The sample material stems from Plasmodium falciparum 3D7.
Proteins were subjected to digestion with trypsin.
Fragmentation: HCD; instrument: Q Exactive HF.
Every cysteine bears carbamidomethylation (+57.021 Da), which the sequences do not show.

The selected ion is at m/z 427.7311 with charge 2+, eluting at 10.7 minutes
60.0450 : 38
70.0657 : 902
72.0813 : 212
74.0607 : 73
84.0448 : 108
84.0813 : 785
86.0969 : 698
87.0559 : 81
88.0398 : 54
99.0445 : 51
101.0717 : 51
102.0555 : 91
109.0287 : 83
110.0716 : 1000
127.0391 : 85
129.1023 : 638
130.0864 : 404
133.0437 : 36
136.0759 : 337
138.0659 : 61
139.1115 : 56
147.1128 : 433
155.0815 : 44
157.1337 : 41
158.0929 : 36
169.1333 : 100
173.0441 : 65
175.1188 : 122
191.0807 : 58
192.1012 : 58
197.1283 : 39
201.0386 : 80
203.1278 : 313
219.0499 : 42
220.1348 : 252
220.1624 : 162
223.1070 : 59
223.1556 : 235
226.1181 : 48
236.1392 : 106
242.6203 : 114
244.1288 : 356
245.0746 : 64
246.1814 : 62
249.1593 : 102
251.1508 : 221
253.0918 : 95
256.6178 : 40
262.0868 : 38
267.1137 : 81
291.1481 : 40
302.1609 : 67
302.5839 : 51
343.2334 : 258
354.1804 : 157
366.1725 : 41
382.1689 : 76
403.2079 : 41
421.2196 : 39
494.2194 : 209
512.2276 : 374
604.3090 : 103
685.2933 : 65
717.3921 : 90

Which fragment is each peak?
[(147.1128, "y(1) +K"), (246.1814, "y(2) +V"), (343.2334, "y(3) +P"), (604.3090, "y(5) +CT"), (717.3921, "y(6) +L"), (251.1508, "b(2) +HL"), (512.2276, "b(4) +CT"), (256.6178, "b(4)^2"), (129.1023, "y(1)-18"), (130.0864, "y(1)-17"), (494.2194, "b(4)-18"), (223.1556, "a(2)"), (169.1333, "PV-28 internal"), (197.1283, "PV internal"), (262.0868, "CT internal"), (70.0657, "immonium P"), (72.0813, "immonium V"), (74.0607, "immonium T"), (84.0813, "immonium K-17"), (86.0969, "immonium L/I"), (110.0716, "immonium H"), (133.0437, "immonium C(cam)")]

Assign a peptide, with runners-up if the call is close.
HLCTPVK [99%]